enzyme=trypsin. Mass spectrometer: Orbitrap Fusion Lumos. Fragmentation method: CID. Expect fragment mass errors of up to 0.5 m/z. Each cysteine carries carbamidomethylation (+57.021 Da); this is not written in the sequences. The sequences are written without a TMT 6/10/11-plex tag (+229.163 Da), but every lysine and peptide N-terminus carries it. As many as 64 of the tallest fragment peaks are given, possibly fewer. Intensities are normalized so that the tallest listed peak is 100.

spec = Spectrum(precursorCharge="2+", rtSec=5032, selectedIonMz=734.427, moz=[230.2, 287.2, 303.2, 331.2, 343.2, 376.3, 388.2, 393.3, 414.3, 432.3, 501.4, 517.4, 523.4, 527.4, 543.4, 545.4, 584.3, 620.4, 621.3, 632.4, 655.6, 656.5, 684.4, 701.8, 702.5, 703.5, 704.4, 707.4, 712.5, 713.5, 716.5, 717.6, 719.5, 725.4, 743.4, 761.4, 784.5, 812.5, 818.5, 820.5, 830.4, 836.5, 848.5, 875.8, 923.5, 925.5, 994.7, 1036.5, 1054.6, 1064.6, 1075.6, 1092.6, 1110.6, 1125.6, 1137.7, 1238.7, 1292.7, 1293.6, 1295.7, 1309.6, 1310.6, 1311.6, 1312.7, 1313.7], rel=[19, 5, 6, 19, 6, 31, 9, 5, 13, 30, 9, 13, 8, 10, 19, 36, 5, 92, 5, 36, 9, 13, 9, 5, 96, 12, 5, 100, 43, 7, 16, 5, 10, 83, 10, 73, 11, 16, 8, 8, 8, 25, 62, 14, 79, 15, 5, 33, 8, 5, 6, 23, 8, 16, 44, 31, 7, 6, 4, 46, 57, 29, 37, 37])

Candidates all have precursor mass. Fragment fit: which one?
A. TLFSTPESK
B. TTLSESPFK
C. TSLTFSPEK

B, sequence TTLSESPFK.

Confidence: 99%
Explained peaks:
303.2 → a1
331.2 → b1
376.3 → y1
414.3 → b2-H2O
432.3 → b2
517.4 → a3
523.4 → y2
527.4 → b3-H2O
545.4 → b3
620.4 → y3
621.3 → y3+i
632.4 → b4
707.4 → y4
725.4 → precursor-H2O²⁺
743.4 → b5-H2O
761.4 → b5
818.5 → y5-H2O
820.5 → a6
830.4 → b6-H2O
836.5 → y5
848.5 → b6
923.5 → y6
1036.5 → y7
1064.6 → a8
1075.6 → b8-NH3
1092.6 → b8
1137.7 → y8